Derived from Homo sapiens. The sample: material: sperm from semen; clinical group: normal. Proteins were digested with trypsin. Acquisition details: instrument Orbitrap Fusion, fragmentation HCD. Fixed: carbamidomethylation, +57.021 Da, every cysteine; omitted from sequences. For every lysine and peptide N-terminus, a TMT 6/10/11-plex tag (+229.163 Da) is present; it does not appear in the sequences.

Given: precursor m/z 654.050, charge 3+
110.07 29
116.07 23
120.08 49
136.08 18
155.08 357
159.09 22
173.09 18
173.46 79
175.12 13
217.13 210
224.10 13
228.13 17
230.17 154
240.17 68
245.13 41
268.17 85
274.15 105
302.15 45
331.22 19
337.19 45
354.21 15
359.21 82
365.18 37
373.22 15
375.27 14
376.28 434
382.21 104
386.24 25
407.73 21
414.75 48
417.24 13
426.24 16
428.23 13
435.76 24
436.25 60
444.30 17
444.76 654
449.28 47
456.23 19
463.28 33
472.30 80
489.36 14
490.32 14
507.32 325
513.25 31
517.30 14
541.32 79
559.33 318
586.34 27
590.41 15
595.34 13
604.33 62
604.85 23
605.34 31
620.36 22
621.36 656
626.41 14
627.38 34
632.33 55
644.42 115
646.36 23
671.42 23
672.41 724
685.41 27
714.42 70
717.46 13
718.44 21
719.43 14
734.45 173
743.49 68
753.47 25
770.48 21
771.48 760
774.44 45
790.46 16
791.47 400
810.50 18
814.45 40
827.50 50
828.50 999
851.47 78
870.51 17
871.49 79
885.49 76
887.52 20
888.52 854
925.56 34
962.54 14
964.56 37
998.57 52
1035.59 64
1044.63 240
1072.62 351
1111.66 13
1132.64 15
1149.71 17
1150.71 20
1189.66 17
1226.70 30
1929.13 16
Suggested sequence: ELSLVGPFPGLNMK [very high, 99%]
Chemical formula: C85[13C]8H152N18[15N]2O23S | Explained intensity: 84% | Bonds covered: 13 of 13 | Organism: Homo sapiens | Observed mass: 1959.128 Da | Stretches of unproven order: none
Labelled peaks:
376.28 → y(1)
507.32 → y(2)
621.36 → y(3)
734.45 → y(4)
791.47 → y(5)
888.52 → y(6)
444.76 → y(6)²⁺
1035.59 → y(7)
1132.64 → y(8)
1189.66 → y(9)
595.34 → y(9)²⁺
359.21 → b(1)
472.30 → b(2)
559.33 → b(3)
672.41 → b(4)
771.48 → b(5)
828.50 → b(6)
925.56 → b(7)
1072.62 → b(8)
1226.70 → b(10)
604.33 → y(3)-NH3
774.44 → y(5)-NH3
871.49 → y(6)-NH3
436.25 → y(6)-NH3²⁺
541.32 → b(3)-H2O
753.47 → b(5)-H2O
810.50 → b(6)-H2O
331.22 → a(1)
444.30 → a(2)
644.42 → a(4)
743.49 → a(5)
1044.63 → a(8)
155.08 → internal GP
217.13 → internal PF-CO
228.13 → internal LN
245.13 → internal PF
268.17 → internal PGL
302.15 → internal GPF
382.21 → internal PGLN
513.25 → internal PGLNM
120.08 → F immonium
230.17 → cleaved tag